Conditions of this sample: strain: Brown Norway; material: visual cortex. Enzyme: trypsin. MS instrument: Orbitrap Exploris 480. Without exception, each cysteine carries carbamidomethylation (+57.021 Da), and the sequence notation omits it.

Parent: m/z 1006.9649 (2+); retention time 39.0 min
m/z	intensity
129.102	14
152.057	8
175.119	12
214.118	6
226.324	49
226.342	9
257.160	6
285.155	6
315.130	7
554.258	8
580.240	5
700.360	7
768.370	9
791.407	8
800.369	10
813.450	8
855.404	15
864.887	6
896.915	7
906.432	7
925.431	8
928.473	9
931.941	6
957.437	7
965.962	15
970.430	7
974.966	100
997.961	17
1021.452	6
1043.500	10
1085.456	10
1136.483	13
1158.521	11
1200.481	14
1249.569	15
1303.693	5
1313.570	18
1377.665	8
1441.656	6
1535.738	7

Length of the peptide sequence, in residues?
A total of 18 residues.

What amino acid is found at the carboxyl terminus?
R = arginine.

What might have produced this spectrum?
#1 VGGAEGTKLDDDFKEM[+15.9949]ER 98%

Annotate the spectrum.
175.119 -> y1, 580.240 -> y4, 855.404 -> y6, 970.430 -> y7, 1085.456 -> y8, 1200.481 -> y9, 1313.570 -> y10, 1441.656 -> y11, 800.369 -> y13^2+, 864.887 -> y14^2+, 957.437 -> y17^2+, 214.118 -> b3, 285.155 -> b4, 700.360 -> b8, 813.450 -> b9, 928.473 -> b10, 1043.500 -> b11, 1158.521 -> b12, 791.407 -> y6-CH4SO, 906.432 -> y7-CH4SO, 1021.452 -> y8-CH4SO, 1136.483 -> y9-CH4SO, 1249.569 -> y10-CH4SO, 1377.665 -> y11-CH4SO, 1535.738 -> y13-CH4SO, 768.370 -> y13-CH4SO^2+, 925.431 -> y17-CH4SO^2+, 554.258 -> b7-H2O, 129.102 -> a2, 257.160 -> a4, 974.966 -> precursor-CH4SO^2+, 997.961 -> precursor-H2O^2+, 315.130 -> int(GGAE)

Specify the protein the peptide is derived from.
Endophilin-A1 (Sh3gl2, O35179), residues 21 to 38.

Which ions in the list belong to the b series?
b3, b4, b8, b9, b10, b11 and b12.

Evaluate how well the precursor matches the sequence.
The theoretical m/z is 1006.9651, which gives an error of -0.2 ppm.

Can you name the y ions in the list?
y1, y4, y6, y7, y8, y9, y10, y11, y13, y14 and y17.